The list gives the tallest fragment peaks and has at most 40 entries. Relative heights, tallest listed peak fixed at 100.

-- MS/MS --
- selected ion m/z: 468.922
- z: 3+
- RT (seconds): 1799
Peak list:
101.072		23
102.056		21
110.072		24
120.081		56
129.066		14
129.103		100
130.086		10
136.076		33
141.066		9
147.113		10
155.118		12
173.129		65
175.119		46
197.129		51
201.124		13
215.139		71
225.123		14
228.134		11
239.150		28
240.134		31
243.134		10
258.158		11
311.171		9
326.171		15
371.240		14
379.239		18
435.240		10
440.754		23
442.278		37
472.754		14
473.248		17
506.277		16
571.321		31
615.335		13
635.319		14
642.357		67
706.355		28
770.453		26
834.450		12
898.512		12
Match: ELTVQKAEALM(ox)R
Reliability: 0.99
PTMs: oxidation on M11
Chemical formula: C59H105N17O20S
Explained intensity: 49%
From protein: Protein cholesin (CHLSN, Q9BRJ6)
Residues: 157-168
Taxon: Homo sapiens
Measured neutral mass: 1403.744 Da
Peak assignments:
| m/z | ion |
|---|---|
| 215.14 | a2 |
| 642.36 | y6-CH4SO |
| 175.12 | y1 |
| 442.28 | y4-CH4SO |
| 571.32 | y5-CH4SO |
| 706.36 | y6 |
| 770.45 | y7-CH4SO |
| 101.07 | imm Q |
| 102.06 | a1 |
| 473.25 | y8-NH3(2+) |
| 506.28 | y4 |
| 326.17 | b3-H2O |
| 472.75 | y8-H2O(2+) |
| 371.24 | y3-CH4SO |
| 635.32 | y5 |
| 225.12 | b2-H2O |
| 834.45 | y7 |
| 898.51 | y8-CH4SO |
| 258.16 | y2-CH4SO |
| 243.13 | b2 |
| 435.24 | y3 |

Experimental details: Sample: Homo sapiens. Sample conditions: strain: HUVEC (primary human umbilical vein endothelial cells); material: endothelial cells; treatment: interleukin 1-beta; extract: cytoplasmic fraction; method: Q Exactive, data-dependent acquisition, label-free. Proteins were subjected to digestion with trypsin. Fragmentation by HCD.